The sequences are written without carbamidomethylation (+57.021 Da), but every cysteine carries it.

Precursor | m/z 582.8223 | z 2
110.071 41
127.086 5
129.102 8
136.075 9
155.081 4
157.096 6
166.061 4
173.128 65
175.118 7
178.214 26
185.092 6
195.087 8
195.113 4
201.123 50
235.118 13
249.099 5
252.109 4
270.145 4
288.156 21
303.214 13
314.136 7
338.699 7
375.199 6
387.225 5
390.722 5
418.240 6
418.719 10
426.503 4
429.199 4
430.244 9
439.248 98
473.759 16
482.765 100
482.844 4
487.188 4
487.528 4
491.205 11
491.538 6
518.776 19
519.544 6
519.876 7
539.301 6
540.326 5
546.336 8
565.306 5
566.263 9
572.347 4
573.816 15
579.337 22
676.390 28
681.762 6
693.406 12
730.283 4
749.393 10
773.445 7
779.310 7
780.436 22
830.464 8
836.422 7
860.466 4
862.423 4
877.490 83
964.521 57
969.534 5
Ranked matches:
* SLSPSFKDRK	very strong, 99%
Modified residues: none | Error: +0.2 ppm | Matched intensity: 63% | Cleavages seen: 8 of 9
Peak labels:
129.102 y1-H2O
157.096 int(SP-CO)
173.128 a2
185.092 int(SP)
201.123 b2
270.145 b3-H2O
288.156 b3
303.214 y2
390.722 y6++
418.240 y3
430.244 y7-H2O++
439.248 y7++
473.759 y8-H2O++
482.765 y8++
539.301 y9++
546.336 y4
573.816 precursor-H2O++
693.406 y5
780.436 y6
860.466 y7-NH3
862.423 b8
877.490 y7
964.521 y8

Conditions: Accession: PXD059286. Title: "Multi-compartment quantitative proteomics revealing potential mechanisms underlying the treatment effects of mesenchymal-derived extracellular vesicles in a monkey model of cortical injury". This one is from Macaca mulatta. The sample: material: depleted plasma; health: cortical injury of primary motor cortex; time: 14 days after injury (before second infusion). Enzymatic digestion was performed using trypsin. Instrument: Orbitrap Fusion Lumos (fragmentation by HCD).